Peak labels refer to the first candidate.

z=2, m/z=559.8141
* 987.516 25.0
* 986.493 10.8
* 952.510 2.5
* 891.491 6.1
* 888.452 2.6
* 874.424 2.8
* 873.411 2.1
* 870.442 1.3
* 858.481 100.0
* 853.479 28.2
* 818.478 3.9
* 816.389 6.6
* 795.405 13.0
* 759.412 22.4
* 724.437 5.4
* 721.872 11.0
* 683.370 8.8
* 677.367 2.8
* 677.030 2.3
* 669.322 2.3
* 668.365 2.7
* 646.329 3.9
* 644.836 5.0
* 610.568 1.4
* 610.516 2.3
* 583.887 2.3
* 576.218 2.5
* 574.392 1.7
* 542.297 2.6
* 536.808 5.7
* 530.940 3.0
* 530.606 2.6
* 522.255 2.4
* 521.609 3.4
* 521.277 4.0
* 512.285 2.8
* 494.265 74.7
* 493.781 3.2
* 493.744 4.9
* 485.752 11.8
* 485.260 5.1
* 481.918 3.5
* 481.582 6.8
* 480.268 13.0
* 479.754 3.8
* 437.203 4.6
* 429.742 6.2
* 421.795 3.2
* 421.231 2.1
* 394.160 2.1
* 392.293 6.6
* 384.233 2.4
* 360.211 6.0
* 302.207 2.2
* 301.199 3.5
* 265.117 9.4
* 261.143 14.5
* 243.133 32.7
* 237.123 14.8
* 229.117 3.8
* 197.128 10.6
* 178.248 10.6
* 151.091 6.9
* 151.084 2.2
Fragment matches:
mz,ion
858.481,b7
494.265,b8 2+
243.133,y2-H2O
987.516,b8
759.412,b6
261.143,y2
485.752,b8-NH3 2+
429.742,b7 2+
891.491,y7
360.211,y3
485.260,b8-H2O 2+
646.329,b5
229.117,VE internal
493.781,y8-H2O 2+
384.233,b3
421.231,b7-NH3 2+
Candidate: NIRDFLVEI
Confidence: high
Mods: none; Elemental formula: C51H83N13O15; Calculated mass: 1117.6132 Da; Matched intensity: 55%; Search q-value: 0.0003; Protein's organism: Homo sapiens; Measured neutral mass: 1117.614 Da

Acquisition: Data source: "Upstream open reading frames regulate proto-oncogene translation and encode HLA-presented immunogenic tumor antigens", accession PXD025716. The biological source of the sample is Homo sapiens. Immunopeptidome study searching for HLA class I ligands derived from upstream open reading frames (uORFs) in malignant and benign tissues to find tumor-associated antigens. This deposit holds only benign CD34-enriched hematopoietic progenitor cells from five donors, each measured in 3 to 5 technical replicate injections. The peptides were not produced by a protease digestion step. The spectra were recorded with CID fragmentation.